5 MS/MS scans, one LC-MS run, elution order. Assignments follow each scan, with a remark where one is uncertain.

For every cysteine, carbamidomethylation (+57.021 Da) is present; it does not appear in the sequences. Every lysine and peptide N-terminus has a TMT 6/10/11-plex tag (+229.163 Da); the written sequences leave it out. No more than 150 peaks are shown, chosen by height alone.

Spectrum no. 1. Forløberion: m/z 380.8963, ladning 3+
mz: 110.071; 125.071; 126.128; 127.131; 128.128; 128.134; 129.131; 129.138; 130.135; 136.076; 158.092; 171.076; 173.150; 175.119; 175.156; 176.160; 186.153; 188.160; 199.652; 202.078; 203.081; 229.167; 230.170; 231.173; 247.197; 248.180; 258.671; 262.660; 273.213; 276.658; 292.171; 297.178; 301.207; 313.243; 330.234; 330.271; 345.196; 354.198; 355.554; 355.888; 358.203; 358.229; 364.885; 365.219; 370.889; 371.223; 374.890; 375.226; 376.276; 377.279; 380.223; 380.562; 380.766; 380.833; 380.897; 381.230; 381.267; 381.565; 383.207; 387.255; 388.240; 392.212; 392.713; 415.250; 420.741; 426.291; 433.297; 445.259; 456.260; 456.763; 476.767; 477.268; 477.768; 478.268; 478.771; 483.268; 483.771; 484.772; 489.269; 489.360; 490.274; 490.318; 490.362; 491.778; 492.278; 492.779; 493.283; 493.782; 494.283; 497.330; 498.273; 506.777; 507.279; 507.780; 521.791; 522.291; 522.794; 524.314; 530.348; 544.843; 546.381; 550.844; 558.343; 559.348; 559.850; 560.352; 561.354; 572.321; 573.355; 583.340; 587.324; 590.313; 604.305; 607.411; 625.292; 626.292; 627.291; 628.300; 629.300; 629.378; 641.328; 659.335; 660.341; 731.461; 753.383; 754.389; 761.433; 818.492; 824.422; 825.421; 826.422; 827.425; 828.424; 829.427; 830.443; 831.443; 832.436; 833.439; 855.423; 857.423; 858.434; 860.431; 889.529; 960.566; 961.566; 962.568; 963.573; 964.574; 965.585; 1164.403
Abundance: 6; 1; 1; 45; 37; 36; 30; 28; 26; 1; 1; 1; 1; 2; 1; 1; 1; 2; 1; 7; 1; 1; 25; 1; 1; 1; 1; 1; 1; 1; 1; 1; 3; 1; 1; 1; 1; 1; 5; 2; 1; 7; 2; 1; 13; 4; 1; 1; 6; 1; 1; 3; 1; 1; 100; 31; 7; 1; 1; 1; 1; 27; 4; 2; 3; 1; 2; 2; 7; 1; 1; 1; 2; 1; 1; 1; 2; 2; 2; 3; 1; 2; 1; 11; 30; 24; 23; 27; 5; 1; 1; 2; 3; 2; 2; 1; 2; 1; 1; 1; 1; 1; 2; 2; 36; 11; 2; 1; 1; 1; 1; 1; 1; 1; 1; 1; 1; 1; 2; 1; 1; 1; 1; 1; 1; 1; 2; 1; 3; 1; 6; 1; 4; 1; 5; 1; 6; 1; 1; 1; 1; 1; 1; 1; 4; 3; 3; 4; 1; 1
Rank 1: unassigned

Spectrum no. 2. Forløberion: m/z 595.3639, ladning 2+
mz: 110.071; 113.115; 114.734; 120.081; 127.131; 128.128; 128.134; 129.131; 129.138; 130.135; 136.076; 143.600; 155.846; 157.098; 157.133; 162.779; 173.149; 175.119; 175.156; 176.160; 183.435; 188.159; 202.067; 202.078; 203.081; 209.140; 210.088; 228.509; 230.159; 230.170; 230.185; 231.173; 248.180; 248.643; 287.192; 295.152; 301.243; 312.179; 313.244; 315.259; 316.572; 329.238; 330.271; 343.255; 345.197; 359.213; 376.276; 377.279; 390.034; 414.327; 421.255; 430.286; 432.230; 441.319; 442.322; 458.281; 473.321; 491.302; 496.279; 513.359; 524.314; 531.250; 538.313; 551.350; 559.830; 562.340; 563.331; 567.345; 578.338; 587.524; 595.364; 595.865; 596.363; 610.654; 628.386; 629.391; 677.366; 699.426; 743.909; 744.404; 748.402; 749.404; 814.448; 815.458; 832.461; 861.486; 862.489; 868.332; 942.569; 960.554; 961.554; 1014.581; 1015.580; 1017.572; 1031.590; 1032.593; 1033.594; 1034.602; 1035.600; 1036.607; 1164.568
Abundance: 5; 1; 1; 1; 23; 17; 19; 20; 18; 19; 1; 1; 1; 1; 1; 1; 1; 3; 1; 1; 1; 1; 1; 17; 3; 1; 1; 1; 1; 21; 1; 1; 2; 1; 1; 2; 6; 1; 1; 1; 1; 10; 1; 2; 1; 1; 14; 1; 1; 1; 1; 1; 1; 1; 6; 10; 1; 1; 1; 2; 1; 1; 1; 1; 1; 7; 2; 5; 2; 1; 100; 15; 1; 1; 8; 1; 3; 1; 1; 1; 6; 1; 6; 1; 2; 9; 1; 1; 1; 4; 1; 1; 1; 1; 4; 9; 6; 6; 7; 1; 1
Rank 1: VIADADK, probability 0.75; else VLADADK, probability 0.15
Leucine and isoleucine cannot be told apart here.
Ion assignments (top candidate): reporter (127.131) | reporter (128.128) | reporter (128.134) | reporter (129.131) | reporter (129.138) | reporter (130.135) | cleaved tag (230.170) | cleaved tag isotope (231.173) | a1 (301.243) | b1 (329.238) | y1 (376.276) | y1 isotope (377.279) | a2 (414.327) | b2 (442.322) | y2 (491.302) | b3 (513.359) | y3 (562.340) | precursor++ (595.364) | precursor++ isotope (595.865) | precursor++ 2nd isotope (596.363) | b4 (628.386) | b4 isotope (629.391) | y4 (677.366) | b5 (699.426) | y5 (748.402) | y5 isotope (749.404) | b6 (814.448) | b6 isotope (815.458) | y6 (861.486) | y6 isotope (862.489)

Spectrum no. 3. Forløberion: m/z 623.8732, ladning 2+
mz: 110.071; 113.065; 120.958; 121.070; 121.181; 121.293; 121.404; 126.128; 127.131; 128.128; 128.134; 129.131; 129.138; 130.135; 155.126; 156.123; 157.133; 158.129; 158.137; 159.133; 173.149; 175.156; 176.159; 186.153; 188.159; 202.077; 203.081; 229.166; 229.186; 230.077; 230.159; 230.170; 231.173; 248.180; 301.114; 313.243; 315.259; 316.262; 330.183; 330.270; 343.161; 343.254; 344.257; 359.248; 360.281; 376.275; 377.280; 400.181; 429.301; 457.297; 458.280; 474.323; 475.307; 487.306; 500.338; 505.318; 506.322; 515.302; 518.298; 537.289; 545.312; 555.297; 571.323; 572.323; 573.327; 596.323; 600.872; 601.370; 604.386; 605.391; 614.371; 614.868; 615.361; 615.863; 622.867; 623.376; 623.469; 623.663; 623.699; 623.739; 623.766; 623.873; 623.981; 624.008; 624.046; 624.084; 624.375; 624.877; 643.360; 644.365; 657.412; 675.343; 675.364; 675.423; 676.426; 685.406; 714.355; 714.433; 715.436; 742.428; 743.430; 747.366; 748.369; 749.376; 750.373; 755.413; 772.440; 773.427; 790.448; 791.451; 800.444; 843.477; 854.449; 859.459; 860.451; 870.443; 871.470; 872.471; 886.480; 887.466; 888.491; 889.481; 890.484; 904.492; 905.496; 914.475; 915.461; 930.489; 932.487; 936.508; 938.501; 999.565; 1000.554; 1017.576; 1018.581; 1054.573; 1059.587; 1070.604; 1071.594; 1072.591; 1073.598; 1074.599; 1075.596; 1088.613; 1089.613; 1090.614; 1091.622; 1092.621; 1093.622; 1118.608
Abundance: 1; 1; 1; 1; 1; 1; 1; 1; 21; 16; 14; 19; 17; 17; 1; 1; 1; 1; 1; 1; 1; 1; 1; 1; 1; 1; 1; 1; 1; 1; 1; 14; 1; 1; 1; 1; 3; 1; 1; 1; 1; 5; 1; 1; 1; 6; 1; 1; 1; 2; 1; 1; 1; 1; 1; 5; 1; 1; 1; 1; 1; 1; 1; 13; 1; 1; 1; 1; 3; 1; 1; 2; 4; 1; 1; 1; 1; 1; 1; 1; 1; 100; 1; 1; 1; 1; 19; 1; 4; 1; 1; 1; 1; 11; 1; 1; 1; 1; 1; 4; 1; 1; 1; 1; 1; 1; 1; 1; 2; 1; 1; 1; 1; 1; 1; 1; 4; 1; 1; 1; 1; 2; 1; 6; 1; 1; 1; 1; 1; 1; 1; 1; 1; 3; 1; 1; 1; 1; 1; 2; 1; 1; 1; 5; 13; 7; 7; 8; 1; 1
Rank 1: LNDAVEK, probability 0.95
Precursor mass error: -1.3 ppm; Bonds covered: 6 of 6
Ion assignments: reporter (126.128) | reporter (127.131) | reporter (128.128) | reporter (128.134) | reporter (129.131) | reporter (129.138) | reporter (130.135) | ND internal (230.077) | cleaved tag (230.170) | cleaved tag isotope (231.173) | NDA internal (301.114) | a1 (315.259) | a1 isotope (316.262) | b1 (343.254) | b1 isotope (344.257) | y1-NH3 (359.248) | y1 (376.275) | y1 isotope (377.280) | NDAV internal (400.181) | a2 (429.301) | b2 (457.297) | y2-H2O (487.306) | y2 (505.318) | y2 isotope (506.322) | b3-NH3 (555.297) | b3 (572.323) | b3 isotope (573.327) | y3 (604.386) | y3 isotope (605.391) | precursor-H2O++ (614.868) | precursor-NH3++ (615.361) | precursor-NH3++ isotope (615.863) | precursor++ (623.873) | b4 (643.360) | b4 isotope (644.365) | y4-H2O (657.412) | y4 (675.423) | y4 isotope (676.426) | a5 (714.433) | a5 isotope (715.436) | b5 (742.428) | b5 isotope (743.430) | y5-H2O (772.440) | y5-NH3 (773.427) | y5 (790.448) | y5 isotope (791.451) | a6 (843.477) | b6-NH3 (854.449) | b6 (871.470) | b6 isotope (872.471) | y6-H2O (886.480) | y6-NH3 (887.466) | y6 (904.492) | y6 isotope (905.496)

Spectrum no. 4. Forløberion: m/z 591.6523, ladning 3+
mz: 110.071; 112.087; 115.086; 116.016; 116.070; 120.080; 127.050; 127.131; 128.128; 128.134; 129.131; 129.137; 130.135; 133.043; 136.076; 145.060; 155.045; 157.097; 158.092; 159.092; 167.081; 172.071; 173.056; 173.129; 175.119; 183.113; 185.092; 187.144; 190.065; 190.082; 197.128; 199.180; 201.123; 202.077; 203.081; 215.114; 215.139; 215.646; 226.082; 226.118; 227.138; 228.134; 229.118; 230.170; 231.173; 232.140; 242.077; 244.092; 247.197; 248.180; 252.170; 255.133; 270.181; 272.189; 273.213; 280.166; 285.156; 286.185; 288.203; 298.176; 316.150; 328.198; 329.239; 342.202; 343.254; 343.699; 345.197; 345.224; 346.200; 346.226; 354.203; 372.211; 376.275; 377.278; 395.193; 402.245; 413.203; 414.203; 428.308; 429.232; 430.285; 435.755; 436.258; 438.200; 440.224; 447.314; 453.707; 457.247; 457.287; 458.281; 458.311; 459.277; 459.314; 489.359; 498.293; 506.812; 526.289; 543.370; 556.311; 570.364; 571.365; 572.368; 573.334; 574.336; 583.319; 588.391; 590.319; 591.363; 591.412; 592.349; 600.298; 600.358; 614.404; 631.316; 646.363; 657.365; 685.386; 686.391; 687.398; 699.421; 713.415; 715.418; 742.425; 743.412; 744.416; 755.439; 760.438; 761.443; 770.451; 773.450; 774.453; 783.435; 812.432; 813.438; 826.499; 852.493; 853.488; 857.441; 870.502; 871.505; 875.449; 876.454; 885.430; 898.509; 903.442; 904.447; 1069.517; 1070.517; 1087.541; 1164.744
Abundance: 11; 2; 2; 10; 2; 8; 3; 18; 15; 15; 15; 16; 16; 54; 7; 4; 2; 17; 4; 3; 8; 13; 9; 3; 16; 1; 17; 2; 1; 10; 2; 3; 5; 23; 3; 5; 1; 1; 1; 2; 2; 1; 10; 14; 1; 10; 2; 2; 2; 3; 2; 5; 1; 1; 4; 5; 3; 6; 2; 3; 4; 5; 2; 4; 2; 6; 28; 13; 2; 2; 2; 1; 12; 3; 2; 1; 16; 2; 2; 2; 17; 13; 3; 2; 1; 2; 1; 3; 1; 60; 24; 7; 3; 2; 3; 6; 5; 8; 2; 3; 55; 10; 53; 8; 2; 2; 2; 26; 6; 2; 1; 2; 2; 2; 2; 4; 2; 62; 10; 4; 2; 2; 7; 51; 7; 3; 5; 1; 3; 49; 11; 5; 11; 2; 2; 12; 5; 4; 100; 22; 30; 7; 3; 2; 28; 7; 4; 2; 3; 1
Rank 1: DIIDGCPSIDIIGR, probability 0.99
Precursor mass error: +0.5 ppm; Bonds covered: 12 of 13
Ion assignments: R-NH3 immonium (112.087) | reporter (127.131) | reporter (128.128) | reporter (128.134) | reporter (129.131) | reporter (129.137) | reporter (130.135) | C(cam) immonium (133.043) | DG-CO internal (145.060) | PS-CO internal (157.097) | y1-NH3 (158.092) | PS-H2O internal (167.081) | DG internal (173.056) | SI-CO internal (173.129) | y1 (175.119) | SI-H2O internal (183.113) | PS internal (185.092) | SI internal (201.123) | y2-NH3 (215.114) | ID internal (229.118) | cleaved tag (230.170) | cleaved tag isotope (231.173) | y2 (232.140) | PSI-H2O internal (280.166) | PSI internal (298.176) | SID internal (316.150) | y3-NH3 (328.198) | IID internal (342.202) | b1 (345.197) | y3 (345.224) | b1 isotope (346.200) | y3 isotope (346.226) | PSID internal (413.203) | PSID internal isotope (414.203) | SIDI internal (429.232) | a2 (430.285) | y8++ (435.755) | y8++ isotope (436.258) | b2 (458.281) | y4 (458.311) | y4 isotope (459.314) | PSIDI internal (526.289) | a3 (543.370) | y5-NH3 (556.311) | b3 (571.365) | b3 isotope (572.368) | y5 (573.334) | y5 isotope (574.336) | b4 (686.391) | b4 isotope (687.398) | a5 (715.418) | b5 (743.412) | b5 isotope (744.416) | y7-H2O (755.439) | y7 (773.450) | y7 isotope (774.453) | y8-H2O (852.493) | y8 (870.502) | y8 isotope (871.505) | a6 (875.449) | a6 isotope (876.454) | b6-H2O (885.430) | b6 (903.442) | b6 isotope (904.447) | b8-H2O (1069.517) | b8-H2O isotope (1070.517)

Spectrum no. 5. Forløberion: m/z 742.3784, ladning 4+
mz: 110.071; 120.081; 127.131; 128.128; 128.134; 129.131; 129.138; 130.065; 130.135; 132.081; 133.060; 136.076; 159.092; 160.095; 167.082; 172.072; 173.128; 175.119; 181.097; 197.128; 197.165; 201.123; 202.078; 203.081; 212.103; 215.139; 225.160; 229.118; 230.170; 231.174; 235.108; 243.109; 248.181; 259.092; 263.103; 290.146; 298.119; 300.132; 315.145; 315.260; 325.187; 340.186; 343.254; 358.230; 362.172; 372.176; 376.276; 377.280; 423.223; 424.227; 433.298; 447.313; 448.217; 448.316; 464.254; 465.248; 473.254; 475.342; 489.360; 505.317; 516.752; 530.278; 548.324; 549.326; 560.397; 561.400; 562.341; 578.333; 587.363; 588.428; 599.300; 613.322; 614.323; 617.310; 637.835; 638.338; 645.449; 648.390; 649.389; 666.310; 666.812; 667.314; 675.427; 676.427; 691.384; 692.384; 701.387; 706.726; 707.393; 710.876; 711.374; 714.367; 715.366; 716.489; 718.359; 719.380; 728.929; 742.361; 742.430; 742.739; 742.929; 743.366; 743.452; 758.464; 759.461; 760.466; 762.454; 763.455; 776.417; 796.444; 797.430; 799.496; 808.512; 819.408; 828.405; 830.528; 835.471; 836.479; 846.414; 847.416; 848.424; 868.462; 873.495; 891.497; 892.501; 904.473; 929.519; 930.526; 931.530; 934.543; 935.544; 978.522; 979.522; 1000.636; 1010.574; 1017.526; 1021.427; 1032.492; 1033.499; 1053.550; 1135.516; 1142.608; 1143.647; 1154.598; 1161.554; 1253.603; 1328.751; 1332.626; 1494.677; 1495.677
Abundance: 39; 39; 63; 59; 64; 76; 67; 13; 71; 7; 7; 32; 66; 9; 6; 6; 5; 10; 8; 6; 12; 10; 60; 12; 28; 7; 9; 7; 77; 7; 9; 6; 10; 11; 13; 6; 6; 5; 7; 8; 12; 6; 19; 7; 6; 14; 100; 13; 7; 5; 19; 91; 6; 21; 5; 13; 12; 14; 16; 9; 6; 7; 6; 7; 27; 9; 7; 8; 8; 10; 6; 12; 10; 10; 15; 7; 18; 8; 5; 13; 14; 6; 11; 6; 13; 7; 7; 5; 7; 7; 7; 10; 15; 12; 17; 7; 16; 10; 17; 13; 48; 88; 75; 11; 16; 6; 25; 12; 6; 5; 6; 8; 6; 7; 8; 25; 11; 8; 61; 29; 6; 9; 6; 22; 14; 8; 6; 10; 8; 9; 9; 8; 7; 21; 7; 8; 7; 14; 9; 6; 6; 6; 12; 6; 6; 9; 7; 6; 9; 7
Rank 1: QDGSTQWQNGYPNLGTVESDIAK, probability 0.99
Precursor mass error: +0.7 ppm; Bonds covered: 14 of 22
Ion assignments: reporter (127.131) | reporter (128.128) | reporter (128.134) | reporter (129.131) | reporter (129.138) | reporter (130.135) | Y immonium (136.076) | W immonium (159.092) | W immonium isotope (160.095) | cleaved tag (230.170) | cleaved tag isotope (231.174) | QNG internal (300.132) | PNL internal (325.187) | b1 (358.230) | y1 (376.276) | y1 isotope (377.280) | y2 (447.313) | y2 isotope (448.316) | b2 (473.254) | b3 (530.278) | y3 (560.397) | y3 isotope (561.400) | b4-H2O (599.300) | b4 (617.310) | y4 (675.427) | y4 isotope (676.427) | b5 (718.359) | y5 (762.454) | y5 isotope (763.455) | b6-H2O (828.405) | b6 (846.414) | b6 isotope (847.416) | b6 2nd isotope (848.424) | y6-H2O (873.495) | y6 (891.497) | y6 isotope (892.501) | b7 (1032.492) | b7 isotope (1033.499) | b11 (1494.677) | b11 isotope (1495.677)

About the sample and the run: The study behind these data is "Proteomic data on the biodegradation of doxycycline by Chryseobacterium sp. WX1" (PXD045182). Origin (species): Chryseobacterium sp. P567. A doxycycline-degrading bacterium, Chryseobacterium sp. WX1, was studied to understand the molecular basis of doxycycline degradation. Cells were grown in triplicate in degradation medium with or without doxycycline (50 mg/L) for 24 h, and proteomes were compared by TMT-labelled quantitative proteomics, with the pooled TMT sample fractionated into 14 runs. The sample: strain: WX1; material: cells; time: 24 h; medium: doxycycline degradation medium. The proteins were cleaved with trypsin. Precursors were fragmented using HCD; instrument: Orbitrap Exploris 480.